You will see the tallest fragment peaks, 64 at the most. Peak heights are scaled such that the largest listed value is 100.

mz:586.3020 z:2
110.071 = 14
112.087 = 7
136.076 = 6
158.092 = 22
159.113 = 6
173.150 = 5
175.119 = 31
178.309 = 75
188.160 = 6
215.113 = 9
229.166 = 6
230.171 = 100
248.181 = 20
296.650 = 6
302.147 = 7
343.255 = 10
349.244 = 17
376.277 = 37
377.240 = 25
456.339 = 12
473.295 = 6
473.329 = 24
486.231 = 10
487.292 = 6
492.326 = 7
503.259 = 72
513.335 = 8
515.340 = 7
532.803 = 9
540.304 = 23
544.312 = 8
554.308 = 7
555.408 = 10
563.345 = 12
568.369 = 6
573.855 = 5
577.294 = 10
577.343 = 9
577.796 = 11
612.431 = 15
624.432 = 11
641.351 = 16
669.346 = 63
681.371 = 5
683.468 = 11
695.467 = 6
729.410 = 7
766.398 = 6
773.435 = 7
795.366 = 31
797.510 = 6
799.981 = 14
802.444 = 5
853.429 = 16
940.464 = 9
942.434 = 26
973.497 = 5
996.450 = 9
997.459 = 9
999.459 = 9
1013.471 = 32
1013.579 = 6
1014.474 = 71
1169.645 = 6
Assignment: [TMT6plex]-FYEPSSGR
Probability correct: 99%
Theoretical neutral mass: 1170.5872 Da | Precursor error: +1.9 ppm | Intensity explained: 46% | Precursor neutral mass: 1170.589 Da
Peaks accounted for:
m/z 230.171: cleaved tag
m/z 503.259: y5
m/z 669.346: b3
m/z 175.119: y1
m/z 795.366: y7
m/z 377.240: b1
m/z 540.304: b2
m/z 158.092: y1-NH3
m/z 349.244: a1
m/z 641.351: a3
m/z 853.429: b5
m/z 577.796: precursor-H2O²⁺ isotope
m/z 486.231: y5-NH3
m/z 577.294: precursor-H2O²⁺
m/z 940.464: b6
m/z 215.113: y2-NH3
m/z 112.087: R-NH3 immonium
m/z 302.147: y3-NH3
m/z 136.076: Y immonium
m/z 766.398: b4

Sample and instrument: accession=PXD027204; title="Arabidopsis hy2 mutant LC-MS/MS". The analysed material came from Arabidopsis thaliana. Proteins were subjected to digestion with trypsin. Recorded with HCD fragmentation (instrument: Orbitrap Fusion Lumos).